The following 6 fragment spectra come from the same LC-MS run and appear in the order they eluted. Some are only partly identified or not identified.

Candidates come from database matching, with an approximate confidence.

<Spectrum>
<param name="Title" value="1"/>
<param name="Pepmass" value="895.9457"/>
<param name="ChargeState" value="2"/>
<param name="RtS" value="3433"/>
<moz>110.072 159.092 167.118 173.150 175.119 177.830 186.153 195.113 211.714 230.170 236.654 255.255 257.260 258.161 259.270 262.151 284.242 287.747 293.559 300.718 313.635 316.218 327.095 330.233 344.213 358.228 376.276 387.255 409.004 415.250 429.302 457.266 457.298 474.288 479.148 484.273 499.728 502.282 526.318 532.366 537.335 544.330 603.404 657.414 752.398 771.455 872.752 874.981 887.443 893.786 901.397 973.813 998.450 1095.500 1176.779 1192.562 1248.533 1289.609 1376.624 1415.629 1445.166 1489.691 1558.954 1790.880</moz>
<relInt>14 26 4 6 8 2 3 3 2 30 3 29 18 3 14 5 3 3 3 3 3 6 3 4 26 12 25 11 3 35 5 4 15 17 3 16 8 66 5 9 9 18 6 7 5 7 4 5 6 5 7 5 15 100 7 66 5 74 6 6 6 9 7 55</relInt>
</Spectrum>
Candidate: [+229.1629]-NASPPPPC[+45.9877]C[+45.9877]AGVK[+229.1629] (0.90)
Peak labels:
ion	m/z
internal PP-CO	167.118
internal PP	195.113
tag ion	230.170
a1	316.218
b1	344.213
y1	376.276
a2	387.255
b2	415.250
a3	474.288
b3-H2O	484.273
y7^2+	499.728
b3	502.282
y3	532.366
y4	603.404
y5	752.398
y6	901.397
y7	998.450
y8	1095.500
y9	1192.562
y10	1289.609
p	1790.880

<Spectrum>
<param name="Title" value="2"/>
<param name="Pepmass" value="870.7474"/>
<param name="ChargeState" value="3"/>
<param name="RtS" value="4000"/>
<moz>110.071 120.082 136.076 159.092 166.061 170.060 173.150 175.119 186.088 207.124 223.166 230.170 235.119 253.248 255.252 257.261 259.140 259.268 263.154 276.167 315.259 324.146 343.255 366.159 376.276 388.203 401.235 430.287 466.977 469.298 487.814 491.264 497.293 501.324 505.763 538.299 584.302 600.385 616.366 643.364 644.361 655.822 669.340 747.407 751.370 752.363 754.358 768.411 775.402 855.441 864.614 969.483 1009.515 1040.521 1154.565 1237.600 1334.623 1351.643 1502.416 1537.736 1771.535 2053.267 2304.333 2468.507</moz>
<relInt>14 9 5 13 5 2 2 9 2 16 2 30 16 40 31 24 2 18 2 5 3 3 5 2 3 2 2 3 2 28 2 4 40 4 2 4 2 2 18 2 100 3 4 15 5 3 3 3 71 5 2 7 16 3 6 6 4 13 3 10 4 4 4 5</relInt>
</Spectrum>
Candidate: [TMT6plex]-D[Dehydrated]GIFMPHWNM[Oxidation]NANSVMYVTR (0.75); or [TMT6plex]-D[Dehydrated]GIFMPHW[Oxidation]NMNANSVMYVTR (0.10)
Peak labels for the first candidate:
ion	m/z
imm(H)	110.071
imm(F)	120.082
imm(Y)	136.076
imm(W)	159.092
y1	175.119
internal NA	186.088
internal PH-CO	207.124
tag ion	230.170
internal PH	235.119
y2-NH3	259.140
y2	276.167
internal HW	324.146
internal MPH	366.159
a3	469.298
b3	497.293
y4	538.299
a4	616.366
b4	644.361
y5	669.340
a5	747.407
y6	768.411
b5	775.402
y7	855.441
y8	969.483
b7	1009.515
y9	1040.521
y10	1154.565
y11-CH4SO	1237.600
y12-CH4SO	1351.643

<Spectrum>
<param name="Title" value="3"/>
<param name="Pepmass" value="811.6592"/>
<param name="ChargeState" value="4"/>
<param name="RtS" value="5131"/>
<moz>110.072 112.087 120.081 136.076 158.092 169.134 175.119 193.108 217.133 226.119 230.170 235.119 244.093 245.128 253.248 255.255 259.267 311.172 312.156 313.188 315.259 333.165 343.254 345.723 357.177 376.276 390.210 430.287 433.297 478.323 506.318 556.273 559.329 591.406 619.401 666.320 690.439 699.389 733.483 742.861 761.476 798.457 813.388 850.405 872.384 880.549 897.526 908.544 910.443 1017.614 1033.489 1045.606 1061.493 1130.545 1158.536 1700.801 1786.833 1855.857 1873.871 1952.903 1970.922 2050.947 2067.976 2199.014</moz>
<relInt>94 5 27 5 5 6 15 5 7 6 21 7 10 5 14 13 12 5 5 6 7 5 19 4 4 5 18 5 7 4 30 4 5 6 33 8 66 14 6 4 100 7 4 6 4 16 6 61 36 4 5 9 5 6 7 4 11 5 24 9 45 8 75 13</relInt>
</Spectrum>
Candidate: [TMT6plex]-LYIAAFHMPPSSGSAPVNLEPFFESAGR with a sodium ion in place of a proton (+21.982 Da); the site is not settled (0.90)
Peak labels:
ion	m/z
imm(H)	110.072
imm(R-NH3)	112.087
imm(F)	120.081
imm(Y)	136.076
y1-NH3	158.092
y1	175.119
internal PF-CO	217.133
tag ion	230.170
internal PF	245.128
internal PVN	311.172
a1	315.259
b1	343.254
y4	390.210
a2	478.323
b2	506.318
a3	591.406
b3	619.401
y6	666.320
b4	690.439
a5	733.483
y13^2+	742.861
b5	761.476
y7	813.388
y16^2+	850.405
a6	880.549
b6	908.544
y8	910.443
a7	1017.614
b7	1045.606
y17	1786.833
y18-H2O	1855.857
y18	1873.871
y19-H2O	1952.903
y19	1970.922
y20-NH3	2050.947
y20	2067.976
y21	2199.014

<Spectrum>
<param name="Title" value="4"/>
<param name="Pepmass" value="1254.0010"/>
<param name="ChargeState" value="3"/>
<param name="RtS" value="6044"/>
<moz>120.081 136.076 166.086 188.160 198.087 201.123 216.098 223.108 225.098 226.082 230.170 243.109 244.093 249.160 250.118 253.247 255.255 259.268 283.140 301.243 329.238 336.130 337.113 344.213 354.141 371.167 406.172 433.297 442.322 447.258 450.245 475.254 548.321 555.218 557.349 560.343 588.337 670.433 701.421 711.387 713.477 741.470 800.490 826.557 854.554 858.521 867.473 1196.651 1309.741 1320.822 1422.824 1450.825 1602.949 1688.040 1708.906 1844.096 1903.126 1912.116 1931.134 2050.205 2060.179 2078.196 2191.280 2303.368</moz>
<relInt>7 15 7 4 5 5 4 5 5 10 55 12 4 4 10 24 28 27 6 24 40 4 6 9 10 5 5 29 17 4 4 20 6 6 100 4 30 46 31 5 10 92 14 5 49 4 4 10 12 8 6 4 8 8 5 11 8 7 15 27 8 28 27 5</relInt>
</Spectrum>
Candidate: [TMT6plex]-VLDLAIPVNRPGQLQSFLLSGNQNQQNYLSGF (0.90)
Peak labels:
ion	m/z
imm(F)	120.081
imm(Y)	136.076
y1	166.086
internal QS-H2O	198.087
internal LS	201.123
internal QS	216.098
y2	223.108
tag ion	230.170
internal NQ	243.109
internal PGQ	283.140
a1	301.243
b1	329.238
internal QNQ	371.167
internal QNY	406.172
b2	442.322
b3	557.349
b4	670.433
a5	713.477
b5	741.470
a6	826.557
b6	854.554
b14^2+	858.521
b10	1320.822
b13	1602.949
b15	1844.096
a16	1903.126
b16	1931.134
a17	2050.205
b17-H2O	2060.179
b17	2078.196
b18	2191.280

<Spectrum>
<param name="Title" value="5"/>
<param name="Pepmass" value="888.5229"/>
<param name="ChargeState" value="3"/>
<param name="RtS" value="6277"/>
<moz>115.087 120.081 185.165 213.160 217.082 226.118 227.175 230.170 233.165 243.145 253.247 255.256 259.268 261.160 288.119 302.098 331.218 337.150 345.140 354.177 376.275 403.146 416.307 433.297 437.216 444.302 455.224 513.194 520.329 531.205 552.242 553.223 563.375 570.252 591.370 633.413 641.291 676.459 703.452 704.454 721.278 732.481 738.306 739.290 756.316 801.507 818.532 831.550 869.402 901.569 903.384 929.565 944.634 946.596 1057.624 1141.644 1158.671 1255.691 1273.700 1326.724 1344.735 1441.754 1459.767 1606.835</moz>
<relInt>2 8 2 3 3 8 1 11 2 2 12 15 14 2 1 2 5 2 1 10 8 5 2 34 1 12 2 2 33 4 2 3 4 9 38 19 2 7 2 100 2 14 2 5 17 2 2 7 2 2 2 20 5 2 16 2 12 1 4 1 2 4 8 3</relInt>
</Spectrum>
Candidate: [TMT6plex]-TIFLPQQTDADFILVVLSGK[TMT6plex] (0.99)
Peak labels:
ion	m/z
imm(F)	120.081
internal LV-CO	185.165
internal LV	213.160
internal TD	217.082
internal PQ	226.118
internal IL	227.175
tag ion	230.170
internal IF-CO	233.165
internal IF	261.160
internal TDA	288.119
internal DAD	302.098
b1	331.218
internal QTD	345.140
internal PQQ	354.177
y1	376.275
internal TDAD	403.146
a2	416.307
y2	433.297
b2	444.302
internal PQQT	455.224
y3	520.329
a3	563.375
internal PQQTD	570.252
b3	591.370
y4	633.413
internal PQQTDA	641.291
a4	676.459
b4	704.454
y5	732.481
b5	801.507
y6	831.550
a6	901.569
b6	929.565
y7	944.634
b7	1057.624
b8-NH3	1141.644
b8	1158.671
b9-H2O	1255.691
b9	1273.700
b10-H2O	1326.724
b10	1344.735
b11-H2O	1441.754
b11	1459.767
b12	1606.835

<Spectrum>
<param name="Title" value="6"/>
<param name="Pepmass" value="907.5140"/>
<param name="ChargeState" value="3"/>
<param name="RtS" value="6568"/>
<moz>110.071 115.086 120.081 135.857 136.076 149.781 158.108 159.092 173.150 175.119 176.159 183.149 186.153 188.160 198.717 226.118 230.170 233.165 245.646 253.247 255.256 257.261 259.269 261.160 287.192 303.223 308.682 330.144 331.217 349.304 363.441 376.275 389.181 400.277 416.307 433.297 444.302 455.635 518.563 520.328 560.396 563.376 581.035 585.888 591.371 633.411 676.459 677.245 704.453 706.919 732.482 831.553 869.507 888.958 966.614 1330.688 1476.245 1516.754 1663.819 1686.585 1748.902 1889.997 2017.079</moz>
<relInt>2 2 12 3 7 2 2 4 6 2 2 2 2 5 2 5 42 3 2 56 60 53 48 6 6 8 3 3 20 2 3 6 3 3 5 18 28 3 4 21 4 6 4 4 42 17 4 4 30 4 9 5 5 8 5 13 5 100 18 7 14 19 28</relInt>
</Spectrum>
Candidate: [TMT6plex]-TLFLPQYTDADFILVVLSGK[TMT6plex] with a sodium ion in place of a proton (+21.982 Da) (unlocalised) (0.45); or [TMT6plex]-TIFLPQYTDADFILVVLSGK[TMT6plex] with a sodium ion in place of a proton (+21.982 Da) (unlocalised) (0.45)
Peak labels for the first candidate:
ion	m/z
imm(F)	120.081
imm(Y)	136.076
internal PQ	226.118
tag ion	230.170
internal LF-CO	233.165
internal LF	261.160
a1	303.223
b1	331.217
y1	376.275
internal PQY	389.181
a2	416.307
y2	433.297
b2	444.302
y3	520.328
a3	563.376
b3	591.371
y4	633.411
a4	676.459
b4	704.453
y5	732.482
y6	831.553
b9	1330.688
b11	1516.754
b12	1663.819
b14	1889.997
y16	2017.079

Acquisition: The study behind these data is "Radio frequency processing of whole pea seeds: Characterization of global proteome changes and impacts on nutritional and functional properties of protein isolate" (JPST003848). organism=Lathyrus oleraceus subsp. oleraceus. Conditions of this sample: material: seed protein isolate. The protease used was trypsin. The instrument was Q Exactive.